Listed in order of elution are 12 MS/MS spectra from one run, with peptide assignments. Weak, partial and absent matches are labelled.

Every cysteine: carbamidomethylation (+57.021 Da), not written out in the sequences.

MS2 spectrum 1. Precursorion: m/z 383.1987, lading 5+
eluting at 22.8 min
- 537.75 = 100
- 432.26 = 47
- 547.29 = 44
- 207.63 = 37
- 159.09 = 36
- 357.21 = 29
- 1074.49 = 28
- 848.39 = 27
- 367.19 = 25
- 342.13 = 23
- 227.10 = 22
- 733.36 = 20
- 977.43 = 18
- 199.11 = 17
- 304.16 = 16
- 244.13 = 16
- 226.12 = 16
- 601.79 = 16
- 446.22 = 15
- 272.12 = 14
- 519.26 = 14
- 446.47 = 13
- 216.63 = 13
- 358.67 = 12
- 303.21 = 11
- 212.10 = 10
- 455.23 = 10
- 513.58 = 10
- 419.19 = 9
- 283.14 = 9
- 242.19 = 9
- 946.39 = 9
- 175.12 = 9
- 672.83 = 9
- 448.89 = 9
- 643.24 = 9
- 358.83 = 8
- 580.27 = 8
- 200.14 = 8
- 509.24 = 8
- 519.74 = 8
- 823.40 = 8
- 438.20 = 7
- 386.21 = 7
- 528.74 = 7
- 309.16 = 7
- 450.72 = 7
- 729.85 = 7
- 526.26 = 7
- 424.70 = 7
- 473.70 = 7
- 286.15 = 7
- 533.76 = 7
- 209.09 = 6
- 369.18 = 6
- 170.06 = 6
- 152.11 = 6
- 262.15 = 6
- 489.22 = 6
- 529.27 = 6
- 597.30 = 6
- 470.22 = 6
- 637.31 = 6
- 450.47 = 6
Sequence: no peptide assigned

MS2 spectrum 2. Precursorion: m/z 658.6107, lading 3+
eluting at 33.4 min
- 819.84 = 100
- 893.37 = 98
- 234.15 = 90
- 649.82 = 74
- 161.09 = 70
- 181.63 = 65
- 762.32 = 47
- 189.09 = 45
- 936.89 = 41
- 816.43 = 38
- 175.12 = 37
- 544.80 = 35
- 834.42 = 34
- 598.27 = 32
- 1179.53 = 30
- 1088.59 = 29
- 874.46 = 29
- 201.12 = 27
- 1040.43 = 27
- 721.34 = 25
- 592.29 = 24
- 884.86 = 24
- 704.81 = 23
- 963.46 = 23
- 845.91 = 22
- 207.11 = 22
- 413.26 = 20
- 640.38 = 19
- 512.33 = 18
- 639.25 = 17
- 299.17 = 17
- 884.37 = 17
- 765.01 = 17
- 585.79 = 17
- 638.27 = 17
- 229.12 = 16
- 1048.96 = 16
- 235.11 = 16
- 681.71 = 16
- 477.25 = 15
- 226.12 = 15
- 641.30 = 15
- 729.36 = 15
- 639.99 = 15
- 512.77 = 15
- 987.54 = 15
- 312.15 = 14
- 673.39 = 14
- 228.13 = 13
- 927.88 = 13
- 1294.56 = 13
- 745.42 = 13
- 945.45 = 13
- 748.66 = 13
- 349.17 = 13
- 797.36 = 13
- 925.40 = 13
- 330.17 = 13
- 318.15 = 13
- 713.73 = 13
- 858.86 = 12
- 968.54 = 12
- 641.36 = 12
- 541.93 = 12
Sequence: TSFDDNDSEELEDKDSK, confident
Interpreted peaks: 234.15 = y2; 349.17 = y3; 592.29 = y5; 721.34 = y6; 834.42 = y7; 963.46 = y8; 1179.53 = y10; 1294.56 = y11; 704.81 = y12(2+); 762.32 = y13(2+); 819.84 = y14(2+); 893.37 = y15(2+); 936.89 = y16(2+); 189.09 = b2; 945.45 = y8-H2O; 884.37 = y15-H2O(2+); 884.86 = y15-NH3(2+); 927.88 = y16-H2O(2+); 318.15 = b3-H2O; 161.09 = a2; 207.11 = SF-CO internal; 235.11 = SF internal

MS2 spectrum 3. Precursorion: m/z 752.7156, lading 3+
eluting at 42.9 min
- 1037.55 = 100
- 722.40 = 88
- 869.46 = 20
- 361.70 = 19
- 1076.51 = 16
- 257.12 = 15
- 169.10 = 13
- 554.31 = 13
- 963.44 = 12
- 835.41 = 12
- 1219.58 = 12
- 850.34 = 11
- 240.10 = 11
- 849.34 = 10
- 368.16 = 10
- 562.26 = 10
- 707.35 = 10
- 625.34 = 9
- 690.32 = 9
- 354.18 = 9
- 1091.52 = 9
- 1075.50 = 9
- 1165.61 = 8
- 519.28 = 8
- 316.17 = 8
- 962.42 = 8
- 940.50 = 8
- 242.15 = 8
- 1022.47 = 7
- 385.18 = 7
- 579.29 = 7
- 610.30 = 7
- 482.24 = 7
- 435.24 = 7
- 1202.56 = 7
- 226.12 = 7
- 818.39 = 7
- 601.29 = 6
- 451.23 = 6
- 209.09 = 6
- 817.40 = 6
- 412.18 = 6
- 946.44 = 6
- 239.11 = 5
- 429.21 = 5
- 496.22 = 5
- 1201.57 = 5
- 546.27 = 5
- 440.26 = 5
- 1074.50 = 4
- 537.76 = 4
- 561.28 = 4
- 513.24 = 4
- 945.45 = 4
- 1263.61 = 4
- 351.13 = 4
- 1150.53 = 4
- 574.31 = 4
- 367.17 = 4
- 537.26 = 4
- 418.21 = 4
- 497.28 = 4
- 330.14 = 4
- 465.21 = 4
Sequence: QPPQQQQQQQPAFPAGGPPAR, confident
Interpreted peaks: 440.26 = y4; 497.28 = y5; 554.31 = y6; 625.34 = y7; 722.40 = y8; 361.70 = y8(2+); 869.46 = y9; 435.24 = y9(2+); 940.50 = y10; 1037.55 = y11; 519.28 = y11(2+); 1165.61 = y12; 226.12 = b2; 451.23 = b4; 579.29 = b5; 707.35 = b6; 835.41 = b7; 1091.52 = b9; 1219.58 = b10; 209.09 = b2-NH3; 561.28 = b5-H2O; 562.26 = b5-NH3; 690.32 = b6-NH3; 817.40 = b7-H2O; 818.39 = b7-NH3; 945.45 = b8-H2O; 946.44 = b8-NH3; 1074.50 = b9-NH3; 1201.57 = b10-H2O; 1202.56 = b10-NH3; 169.10 = PA internal; 257.12 = QQ internal; 316.17 = PAF internal; 354.18 = PQQ internal; 385.18 = QQQ internal; 482.24 = PQQQ internal; 513.24 = QQQQ internal; 610.30 = PQQQQ internal
Likely co-fragmented peptide: SGANVLICGPNGCGK, charge 2, m/z 752.36; its peaks: 330.14 = b4; 429.21 = b5; 849.34 = y8; 962.42 = y9; 1075.50 = y10

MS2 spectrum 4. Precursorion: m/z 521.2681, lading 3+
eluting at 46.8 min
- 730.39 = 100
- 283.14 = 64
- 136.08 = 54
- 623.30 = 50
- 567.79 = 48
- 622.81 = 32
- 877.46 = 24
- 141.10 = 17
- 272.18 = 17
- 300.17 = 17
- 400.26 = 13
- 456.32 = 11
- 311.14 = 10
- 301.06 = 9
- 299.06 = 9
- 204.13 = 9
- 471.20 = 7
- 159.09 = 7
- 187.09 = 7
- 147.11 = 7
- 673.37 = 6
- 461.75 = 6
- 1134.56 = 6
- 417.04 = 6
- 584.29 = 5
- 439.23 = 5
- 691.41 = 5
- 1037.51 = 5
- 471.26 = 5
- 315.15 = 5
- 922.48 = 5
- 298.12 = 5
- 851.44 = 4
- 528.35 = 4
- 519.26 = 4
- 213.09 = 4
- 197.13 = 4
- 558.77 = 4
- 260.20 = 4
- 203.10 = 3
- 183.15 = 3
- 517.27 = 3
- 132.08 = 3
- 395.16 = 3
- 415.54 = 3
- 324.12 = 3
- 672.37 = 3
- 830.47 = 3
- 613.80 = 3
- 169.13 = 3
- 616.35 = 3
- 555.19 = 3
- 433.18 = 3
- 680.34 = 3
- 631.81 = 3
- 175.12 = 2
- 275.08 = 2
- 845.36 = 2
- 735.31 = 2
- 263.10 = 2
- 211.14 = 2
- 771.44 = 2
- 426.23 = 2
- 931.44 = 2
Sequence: LWQPDACYKPVGK, confident
Interpreted peaks: 147.11 = y1; 204.13 = y2; 400.26 = y4; 528.35 = y5; 691.41 = y6; 851.44 = y7; 426.23 = y7(2+); 922.48 = y8; 461.75 = y8(2+); 1037.51 = y9; 519.26 = y9(2+); 1134.56 = y10; 567.79 = y10(2+); 631.81 = y11(2+); 300.17 = b2; 558.77 = y10-H2O(2+); 622.81 = y11-H2O(2+); 623.30 = y11-NH3(2+); 272.18 = a2; 169.13 = PV-CO internal; 197.13 = PV internal; 213.09 = PD internal; 315.15 = WQ internal; 735.31 = PDACYK internal; 136.08 = Imm-Y; 159.09 = Imm-W
Likely co-fragmented peptide: YFGGCPVIK, charge 2, m/z 520.77; its peaks: 260.20 = y2; 311.14 = b2; 456.32 = y4; 616.35 = y5; 673.37 = y6; 730.39 = y7; 877.46 = y8

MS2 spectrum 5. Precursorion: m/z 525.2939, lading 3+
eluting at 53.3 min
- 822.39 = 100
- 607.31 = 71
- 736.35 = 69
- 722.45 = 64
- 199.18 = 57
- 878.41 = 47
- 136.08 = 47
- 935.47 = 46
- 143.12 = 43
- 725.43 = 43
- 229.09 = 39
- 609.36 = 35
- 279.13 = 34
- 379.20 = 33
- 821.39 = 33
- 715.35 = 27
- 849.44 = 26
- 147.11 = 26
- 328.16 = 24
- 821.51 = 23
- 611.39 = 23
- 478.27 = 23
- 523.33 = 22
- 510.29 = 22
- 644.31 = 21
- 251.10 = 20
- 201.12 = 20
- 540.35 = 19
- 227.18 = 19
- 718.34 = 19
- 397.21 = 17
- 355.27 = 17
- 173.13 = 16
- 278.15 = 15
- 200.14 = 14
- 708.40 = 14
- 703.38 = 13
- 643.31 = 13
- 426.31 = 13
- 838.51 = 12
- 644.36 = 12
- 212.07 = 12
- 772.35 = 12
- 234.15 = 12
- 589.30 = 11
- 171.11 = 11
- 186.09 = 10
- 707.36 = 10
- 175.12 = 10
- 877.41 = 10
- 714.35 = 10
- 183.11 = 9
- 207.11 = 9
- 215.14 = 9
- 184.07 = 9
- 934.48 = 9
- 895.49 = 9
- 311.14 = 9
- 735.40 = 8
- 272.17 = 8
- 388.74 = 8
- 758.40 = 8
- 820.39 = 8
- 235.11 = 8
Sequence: KLLANANLEEVTMK, confident
Interpreted peaks: 147.11 = y1; 278.15 = y2; 379.20 = y3; 478.27 = y4; 607.31 = y5; 736.35 = y6; 849.44 = y7; 355.27 = b3; 426.31 = b4; 540.35 = b5; 611.39 = b6; 725.43 = b7; 838.51 = b8; 589.30 = y5-H2O; 718.34 = y6-H2O; 523.33 = b5-NH3; 708.40 = b7-NH3
Likely co-fragmented peptide: NNVLVLYSK, charge 2, m/z 525.31; its peaks: 229.09 = b2; 234.15 = y2; 328.16 = b3; 397.21 = y3; 510.29 = y4; 609.36 = y5; 722.45 = y6; 821.51 = y7

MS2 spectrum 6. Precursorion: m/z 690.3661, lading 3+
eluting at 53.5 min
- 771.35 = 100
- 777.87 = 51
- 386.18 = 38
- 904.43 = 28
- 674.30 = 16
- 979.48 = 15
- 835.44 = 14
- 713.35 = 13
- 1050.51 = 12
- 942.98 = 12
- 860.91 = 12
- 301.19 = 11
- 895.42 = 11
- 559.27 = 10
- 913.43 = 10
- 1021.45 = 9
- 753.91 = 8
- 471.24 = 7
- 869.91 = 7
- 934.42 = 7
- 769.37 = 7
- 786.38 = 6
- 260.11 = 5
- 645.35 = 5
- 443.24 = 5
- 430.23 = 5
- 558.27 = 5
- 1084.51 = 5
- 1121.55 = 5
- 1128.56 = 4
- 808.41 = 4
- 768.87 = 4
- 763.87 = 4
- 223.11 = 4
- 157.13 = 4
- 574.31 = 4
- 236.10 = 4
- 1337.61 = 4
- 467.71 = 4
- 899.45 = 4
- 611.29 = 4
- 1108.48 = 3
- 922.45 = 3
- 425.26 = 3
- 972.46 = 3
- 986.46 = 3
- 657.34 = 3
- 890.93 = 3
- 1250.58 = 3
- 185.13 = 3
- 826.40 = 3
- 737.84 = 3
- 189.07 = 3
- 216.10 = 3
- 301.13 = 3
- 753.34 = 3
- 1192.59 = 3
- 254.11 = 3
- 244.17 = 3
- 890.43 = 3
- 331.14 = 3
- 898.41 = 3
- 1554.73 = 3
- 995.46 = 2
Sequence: ALSQYQTELGEPRPGLGPR, probable
Interpreted peaks: 425.26 = y8(2+); 753.91 = y14(2+); 835.44 = y15(2+); 942.98 = y17(2+); 185.13 = b2; 157.13 = a2; 244.17 = a3
Likely co-fragmented peptide: GLYHSVEWRPAEEPSSYPDEEGPK, charge 4, m/z 690.57; its peaks: 301.19 = y3; 430.23 = y4; 471.24 = b4; 558.27 = b5; 559.27 = y5; 657.34 = b6; 674.30 = y6; 771.35 = y7; 786.38 = b7; 934.42 = y8; 972.46 = b8; 1021.45 = y9; 1108.48 = y10; 1128.56 = b9; 1554.73 = b13

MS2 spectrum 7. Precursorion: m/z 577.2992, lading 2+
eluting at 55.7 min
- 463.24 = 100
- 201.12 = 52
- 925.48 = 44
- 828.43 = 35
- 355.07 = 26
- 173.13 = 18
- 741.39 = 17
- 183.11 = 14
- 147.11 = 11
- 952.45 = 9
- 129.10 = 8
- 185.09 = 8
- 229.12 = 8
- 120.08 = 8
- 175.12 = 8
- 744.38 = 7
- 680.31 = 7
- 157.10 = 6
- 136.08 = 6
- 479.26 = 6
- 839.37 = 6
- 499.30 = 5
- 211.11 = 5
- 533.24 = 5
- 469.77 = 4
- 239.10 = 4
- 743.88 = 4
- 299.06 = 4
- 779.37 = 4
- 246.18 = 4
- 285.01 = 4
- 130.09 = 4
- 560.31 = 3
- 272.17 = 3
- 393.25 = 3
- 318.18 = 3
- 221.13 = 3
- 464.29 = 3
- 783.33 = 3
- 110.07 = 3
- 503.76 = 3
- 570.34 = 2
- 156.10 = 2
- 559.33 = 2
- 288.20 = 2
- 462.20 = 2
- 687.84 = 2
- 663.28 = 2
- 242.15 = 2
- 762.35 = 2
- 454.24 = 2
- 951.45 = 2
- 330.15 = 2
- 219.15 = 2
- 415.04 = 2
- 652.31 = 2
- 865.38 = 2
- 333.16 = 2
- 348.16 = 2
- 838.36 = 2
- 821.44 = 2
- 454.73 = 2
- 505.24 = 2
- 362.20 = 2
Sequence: EVPSYNAFVK, confident
Interpreted peaks: 147.11 = y1; 246.18 = y2; 393.25 = y3; 464.29 = y4; 741.39 = y6; 828.43 = y7; 925.48 = y8; 463.24 = y8(2+); 229.12 = b2; 129.10 = y1-H2O; 130.09 = y1-NH3; 454.24 = y8-H2O(2+); 454.73 = y8-NH3(2+); 211.11 = b2-H2O; 201.12 = a2; 157.10 = PS-CO internal; 185.09 = PS internal; 318.18 = AFV internal; 330.15 = PSY-H2O internal; 333.16 = NAF internal; 348.16 = PSY internal; 462.20 = PSYN internal; 533.24 = PSYNA internal; 680.31 = PSYNAF internal; 120.08 = Imm-F; 136.08 = Imm-Y

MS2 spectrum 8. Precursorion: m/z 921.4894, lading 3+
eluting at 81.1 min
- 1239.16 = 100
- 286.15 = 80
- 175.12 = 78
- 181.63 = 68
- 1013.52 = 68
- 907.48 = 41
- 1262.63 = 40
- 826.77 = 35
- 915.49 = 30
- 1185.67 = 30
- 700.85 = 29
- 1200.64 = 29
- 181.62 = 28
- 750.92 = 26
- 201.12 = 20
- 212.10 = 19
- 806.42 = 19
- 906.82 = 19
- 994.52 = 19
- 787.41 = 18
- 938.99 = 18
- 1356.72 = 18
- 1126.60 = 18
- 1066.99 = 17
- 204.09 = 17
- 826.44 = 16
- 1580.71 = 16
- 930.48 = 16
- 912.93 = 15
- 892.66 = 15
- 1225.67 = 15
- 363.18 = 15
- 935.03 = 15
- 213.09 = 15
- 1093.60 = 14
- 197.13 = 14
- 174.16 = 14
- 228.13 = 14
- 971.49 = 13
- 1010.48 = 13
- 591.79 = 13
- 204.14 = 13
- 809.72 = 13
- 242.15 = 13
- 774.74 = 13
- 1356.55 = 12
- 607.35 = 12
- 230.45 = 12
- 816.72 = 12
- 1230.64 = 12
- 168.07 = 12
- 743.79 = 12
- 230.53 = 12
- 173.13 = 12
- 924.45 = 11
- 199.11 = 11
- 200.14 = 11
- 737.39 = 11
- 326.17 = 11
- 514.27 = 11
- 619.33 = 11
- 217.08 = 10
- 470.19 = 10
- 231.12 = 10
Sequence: [+42.0106]-SRPPPLGATSGAPLRPATVLGTMEMGR, possible
Interpreted peaks: 175.12 = y1; 363.18 = y3; 1262.63 = y12; 1239.16 = y25(2+); 826.44 = y25(3+); 286.15 = b2; 750.92 = b15(2+); 935.03 = b19(2+); 1200.64 = b24(2+); 806.42 = y15-NH3(2+); 1230.64 = y25-NH3(2+); 915.49 = parent-H2O(3+); 242.15 = LGA internal; 826.77 = y25(3+) isotope
Likely co-fragmented peptide: EGDSVMVLPTIPEEEAK, charge 2, m/z 922.45; its peaks: 1013.52 = y9; 1126.60 = y10; 1225.67 = y11; 1356.72 = y12

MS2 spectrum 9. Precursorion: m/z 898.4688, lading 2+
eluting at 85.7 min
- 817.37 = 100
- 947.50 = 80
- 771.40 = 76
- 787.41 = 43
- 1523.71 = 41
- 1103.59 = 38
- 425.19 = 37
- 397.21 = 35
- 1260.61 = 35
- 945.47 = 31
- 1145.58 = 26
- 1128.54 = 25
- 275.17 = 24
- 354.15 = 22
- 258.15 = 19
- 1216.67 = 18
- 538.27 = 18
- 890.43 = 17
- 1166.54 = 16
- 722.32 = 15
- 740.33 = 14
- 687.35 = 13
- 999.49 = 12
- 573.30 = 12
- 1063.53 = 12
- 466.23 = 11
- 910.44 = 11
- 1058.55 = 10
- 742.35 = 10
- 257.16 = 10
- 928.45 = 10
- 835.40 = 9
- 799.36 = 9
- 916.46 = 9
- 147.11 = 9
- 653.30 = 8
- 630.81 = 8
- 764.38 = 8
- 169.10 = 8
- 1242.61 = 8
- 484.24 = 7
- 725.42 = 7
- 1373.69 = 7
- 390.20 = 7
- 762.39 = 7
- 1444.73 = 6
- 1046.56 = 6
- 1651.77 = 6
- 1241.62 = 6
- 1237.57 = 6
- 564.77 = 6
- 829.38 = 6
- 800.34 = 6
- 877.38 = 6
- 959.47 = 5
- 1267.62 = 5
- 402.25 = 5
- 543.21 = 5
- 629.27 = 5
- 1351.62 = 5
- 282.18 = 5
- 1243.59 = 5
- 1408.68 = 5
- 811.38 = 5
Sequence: YSESLLGVPVAYDNIR, probable
Interpreted peaks: 402.25 = y3; 947.50 = y8; 1046.56 = y9; 1103.59 = y10; 1216.67 = y11

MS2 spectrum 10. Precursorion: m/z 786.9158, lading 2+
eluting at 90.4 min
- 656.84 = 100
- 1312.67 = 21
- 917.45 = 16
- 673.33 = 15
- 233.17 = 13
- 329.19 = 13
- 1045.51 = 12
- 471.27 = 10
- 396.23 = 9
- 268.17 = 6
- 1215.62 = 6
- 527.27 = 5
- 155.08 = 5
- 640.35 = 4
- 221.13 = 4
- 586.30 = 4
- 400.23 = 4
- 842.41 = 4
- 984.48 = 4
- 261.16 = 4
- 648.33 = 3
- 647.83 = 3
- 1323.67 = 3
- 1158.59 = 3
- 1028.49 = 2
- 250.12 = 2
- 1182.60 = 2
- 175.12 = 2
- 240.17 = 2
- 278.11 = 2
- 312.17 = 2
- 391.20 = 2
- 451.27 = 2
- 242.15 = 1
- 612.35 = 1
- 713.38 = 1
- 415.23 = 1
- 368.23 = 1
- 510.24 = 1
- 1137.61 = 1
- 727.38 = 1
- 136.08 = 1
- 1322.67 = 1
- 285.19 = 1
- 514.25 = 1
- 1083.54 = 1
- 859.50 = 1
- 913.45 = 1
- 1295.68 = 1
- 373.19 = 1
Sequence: FIPGLQMLSDAAPGR, confident
Interpreted peaks: 175.12 = y1; 329.19 = y3; 400.23 = y4; 471.27 = y5; 586.30 = y6; 673.33 = y7; 917.45 = y9; 1045.51 = y10; 1158.59 = y11; 1215.62 = y12; 1312.67 = y13; 656.84 = y13(2+); 713.38 = y14(2+); 261.16 = b2; 415.23 = b4; 312.17 = y3-NH3; 1028.49 = y10-NH3; 514.25 = y10-H2O(2+); 647.83 = y13-H2O(2+); 648.33 = y13-NH3(2+); 1323.67 = b13-H2O; 233.17 = a2; 155.08 = PG internal; 242.15 = LQ internal; 268.17 = IPG internal; 373.19 = LQM internal; 396.23 = PGLQ internal; 527.27 = PGLQM internal; 640.35 = PGLQML internal

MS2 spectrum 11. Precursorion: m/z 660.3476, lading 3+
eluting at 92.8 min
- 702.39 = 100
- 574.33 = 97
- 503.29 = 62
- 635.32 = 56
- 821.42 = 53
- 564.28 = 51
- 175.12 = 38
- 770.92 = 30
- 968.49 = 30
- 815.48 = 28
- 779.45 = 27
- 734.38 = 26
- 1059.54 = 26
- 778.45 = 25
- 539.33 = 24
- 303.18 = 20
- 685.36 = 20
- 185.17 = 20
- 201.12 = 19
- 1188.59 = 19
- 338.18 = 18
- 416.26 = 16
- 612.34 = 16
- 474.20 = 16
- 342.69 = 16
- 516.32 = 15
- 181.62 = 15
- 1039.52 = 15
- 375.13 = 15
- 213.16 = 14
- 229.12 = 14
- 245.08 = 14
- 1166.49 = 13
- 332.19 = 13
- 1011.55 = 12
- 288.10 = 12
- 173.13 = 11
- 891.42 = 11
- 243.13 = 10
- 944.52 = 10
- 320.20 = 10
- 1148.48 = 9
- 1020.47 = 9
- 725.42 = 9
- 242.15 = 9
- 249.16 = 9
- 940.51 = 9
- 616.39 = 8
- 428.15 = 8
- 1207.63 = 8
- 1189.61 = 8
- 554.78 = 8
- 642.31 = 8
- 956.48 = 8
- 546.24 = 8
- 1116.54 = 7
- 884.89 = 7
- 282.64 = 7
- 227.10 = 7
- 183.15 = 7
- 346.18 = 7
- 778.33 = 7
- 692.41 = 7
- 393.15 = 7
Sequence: LVNDGILSQAFSVAPEYR, confident
Interpreted peaks: 175.12 = y1; 338.18 = y2; 564.28 = y4; 282.64 = y4(2+); 635.32 = y5; 734.38 = y6; 821.42 = y7; 968.49 = y8; 1039.52 = y9; 213.16 = b2; 612.34 = b6; 725.42 = b7; 940.51 = b9; 1011.55 = b10; 185.17 = a2
Likely co-fragmented peptide: SSMSVTSLEDELQASIQR, charge 3, m/z 660.99; its peaks: 303.18 = y2; 393.15 = b4; 416.26 = y3; 503.29 = y4; 574.33 = y5; 702.39 = y6; 815.48 = y7; 944.52 = y8; 1059.54 = y9; 1166.49 = b11; 1188.59 = y10

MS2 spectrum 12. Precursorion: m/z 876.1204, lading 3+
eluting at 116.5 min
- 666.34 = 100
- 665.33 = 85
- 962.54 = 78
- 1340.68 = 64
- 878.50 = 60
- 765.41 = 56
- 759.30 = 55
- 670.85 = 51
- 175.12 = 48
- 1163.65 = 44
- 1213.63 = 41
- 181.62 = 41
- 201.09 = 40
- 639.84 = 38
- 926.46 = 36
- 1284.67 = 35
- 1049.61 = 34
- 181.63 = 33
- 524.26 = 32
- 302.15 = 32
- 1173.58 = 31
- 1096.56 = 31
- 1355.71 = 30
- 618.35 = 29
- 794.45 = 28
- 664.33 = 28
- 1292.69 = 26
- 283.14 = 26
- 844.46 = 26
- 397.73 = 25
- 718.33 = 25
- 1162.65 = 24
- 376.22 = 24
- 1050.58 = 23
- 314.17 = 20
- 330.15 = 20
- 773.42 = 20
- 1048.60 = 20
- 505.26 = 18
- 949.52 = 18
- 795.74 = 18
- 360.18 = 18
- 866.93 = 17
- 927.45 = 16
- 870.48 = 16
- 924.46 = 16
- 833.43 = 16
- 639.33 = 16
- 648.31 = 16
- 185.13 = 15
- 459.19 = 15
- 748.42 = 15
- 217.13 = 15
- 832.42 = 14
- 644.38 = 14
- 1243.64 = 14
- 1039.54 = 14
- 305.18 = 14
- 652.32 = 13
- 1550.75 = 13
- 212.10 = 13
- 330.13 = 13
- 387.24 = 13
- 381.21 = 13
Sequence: QFLLAAEAVDDIPFGITSNSGVFSK, probable
Interpreted peaks: 381.21 = y3; 926.46 = y9; 1039.54 = y10; 1096.56 = y11; 1243.64 = y12; 1340.68 = y13; 670.85 = y13(2+); 833.43 = y24(3+); 644.38 = b6; 773.42 = b7; 844.46 = b8; 1173.58 = b11

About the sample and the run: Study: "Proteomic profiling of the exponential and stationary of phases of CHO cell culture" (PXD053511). Sample organism: Cricetulus griseus. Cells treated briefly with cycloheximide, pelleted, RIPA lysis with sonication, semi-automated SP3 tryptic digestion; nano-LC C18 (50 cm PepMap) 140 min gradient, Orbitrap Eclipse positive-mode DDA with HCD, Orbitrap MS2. Sample conditions: strain: CHO-K1GS (non-antibody producing); material: cell pellet; medium: CD FortiCHO with 4 mM L-glutamine; treatment: cycloheximide before harvest; dose: 100 µg/ml for 5 min; time: 96 h (exponential phase). For digestion, trypsin was used. Spectra were acquired by HCD fragmentation; the instrument was Orbitrap Eclipse.